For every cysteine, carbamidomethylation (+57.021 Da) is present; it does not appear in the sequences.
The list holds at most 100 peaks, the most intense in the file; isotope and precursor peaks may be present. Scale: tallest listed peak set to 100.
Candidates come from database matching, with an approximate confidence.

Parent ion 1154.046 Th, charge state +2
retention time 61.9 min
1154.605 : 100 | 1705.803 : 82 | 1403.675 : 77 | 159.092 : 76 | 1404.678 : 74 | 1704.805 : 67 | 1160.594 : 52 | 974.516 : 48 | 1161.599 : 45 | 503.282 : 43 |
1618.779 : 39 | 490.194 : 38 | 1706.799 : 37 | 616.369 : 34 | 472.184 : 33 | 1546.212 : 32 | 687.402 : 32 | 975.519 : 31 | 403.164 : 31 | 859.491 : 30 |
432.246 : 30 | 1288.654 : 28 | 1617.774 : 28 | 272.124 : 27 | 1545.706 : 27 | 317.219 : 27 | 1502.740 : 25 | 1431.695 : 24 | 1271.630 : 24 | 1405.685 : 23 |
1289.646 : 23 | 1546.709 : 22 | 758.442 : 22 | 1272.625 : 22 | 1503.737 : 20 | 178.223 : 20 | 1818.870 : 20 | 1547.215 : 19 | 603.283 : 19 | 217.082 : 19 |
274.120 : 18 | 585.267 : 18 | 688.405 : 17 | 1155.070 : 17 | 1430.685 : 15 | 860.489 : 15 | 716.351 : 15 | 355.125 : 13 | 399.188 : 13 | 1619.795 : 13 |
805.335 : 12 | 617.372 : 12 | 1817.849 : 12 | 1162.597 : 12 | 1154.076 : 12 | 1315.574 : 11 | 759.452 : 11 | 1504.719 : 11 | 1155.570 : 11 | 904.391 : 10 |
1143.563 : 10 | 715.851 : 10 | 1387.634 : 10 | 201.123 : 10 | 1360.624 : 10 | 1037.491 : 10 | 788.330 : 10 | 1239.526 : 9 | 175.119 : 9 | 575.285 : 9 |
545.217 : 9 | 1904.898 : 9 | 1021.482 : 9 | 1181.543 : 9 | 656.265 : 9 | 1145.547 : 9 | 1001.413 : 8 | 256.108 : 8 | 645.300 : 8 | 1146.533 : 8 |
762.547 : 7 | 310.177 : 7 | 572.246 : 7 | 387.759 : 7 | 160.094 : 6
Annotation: y3 +GIK (317.22) | y4 +D (432.25) | y5 +A (503.28) | y6 +L (616.37) | y7 +A (687.40) | y8 +A (758.44) | y9 +T (859.49) | y10 +D (974.52) | y11 +W (1160.59) | y12 +Q (1288.65) | y13 +D (1403.68) | y14 +V (1502.74) | y15 +D (1617.77) | y16 +S (1704.81) | b2 +TD (217.08) | b3 +W (403.16) | b4 +S (490.19) | b5 +L (603.28) | b7 +SD (805.34) | y11-17 (1143.56) | y12-17 (1271.63) | y19-17(2+) (1037.49) | b4-18 (472.18) | b5-18 (585.27) | b9-18 (1001.41) | b11-18 (1315.57) | a5 (575.29) | internal SL (201.12) | internal WS-18 (256.11) | internal WS (274.12) | immonium W (159.09) | immonium W+i (160.09) | y6+i (617.37) | y7+i (688.41) | y9+i (860.49) | y10+i (975.52) | y11+i (1161.60) | y11+2i (1162.60) | y12-17+i (1272.63) | y13+i (1404.68) | y13+2i (1405.69) | y14+i (1503.74) | y15+i (1618.78) | y15+2i (1619.80) | y16+i (1705.80) | y16+2i (1706.80)
Possible sequences:
1. TDWSLSDVDQWDTAALADGIK - secure, 99%
Mods: none
Monoisotopic mass: 2306.0703 Da
Share of listed intensity explained: 69%
Backbone bonds with an ion: 17 of 20
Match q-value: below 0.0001
From protein: Phosphatidylinositol 3-kinase regulatory subunit beta (PIK3R2, O00459)
Position in protein: 155-175
Observed mass: 2306.077 Da
Stretches of unproven order: T1-D2, G19-K21

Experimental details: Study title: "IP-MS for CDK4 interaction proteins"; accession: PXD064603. Sample source (organism): Homo sapiens. Cleavage enzyme: trypsin. Run on Orbitrap Fusion Lumos, fragmented with HCD.